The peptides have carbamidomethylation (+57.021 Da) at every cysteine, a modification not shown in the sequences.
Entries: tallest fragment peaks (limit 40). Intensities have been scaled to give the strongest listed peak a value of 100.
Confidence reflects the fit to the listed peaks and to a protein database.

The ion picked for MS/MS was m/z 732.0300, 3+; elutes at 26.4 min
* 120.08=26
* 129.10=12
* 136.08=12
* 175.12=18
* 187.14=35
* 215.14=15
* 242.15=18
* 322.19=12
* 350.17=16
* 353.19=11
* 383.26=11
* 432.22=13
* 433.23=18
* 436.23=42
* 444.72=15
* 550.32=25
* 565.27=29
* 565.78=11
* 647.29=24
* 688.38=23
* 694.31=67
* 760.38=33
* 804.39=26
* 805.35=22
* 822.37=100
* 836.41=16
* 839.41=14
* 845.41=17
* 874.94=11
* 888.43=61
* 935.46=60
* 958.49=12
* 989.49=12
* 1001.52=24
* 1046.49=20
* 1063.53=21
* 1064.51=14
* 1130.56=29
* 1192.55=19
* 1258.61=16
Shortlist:
1. YFHAQLQLEQLQEENFR isolated at M+1: 0.90
PTMs: none
Formula: C99H145N27O30
Monoisotopic mass: 2192.0651 Da
Species: Homo sapiens
Observed mass: 2193.068 Da (M+1 peak)
Peak annotations: 175.12 -> y1, 322.19 -> y2, 436.23 -> y3, 565.27 -> y4, 694.31 -> y5, 822.37 -> y6, 935.46 -> y7, 1063.53 -> y8, 1192.55 -> y9, 647.29 -> b5, 760.38 -> b6, 888.43 -> b7, 444.72 -> b7 2+, 1001.52 -> b8, 1130.56 -> b9, 565.78 -> b9 2+, 1258.61 -> b10, 805.35 -> y6-NH3, 1046.49 -> y8-NH3, 242.15 -> internal-QL, 120.08 -> imm(F), 136.08 -> imm(Y)

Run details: Sampled organism(s): Homo sapiens. Recorded for this sample: run type: fraction series; strain: HEK293; material: cells; fraction: 07. Digestion of the proteins employed trypsin. MS2 fragmentation method: HCD.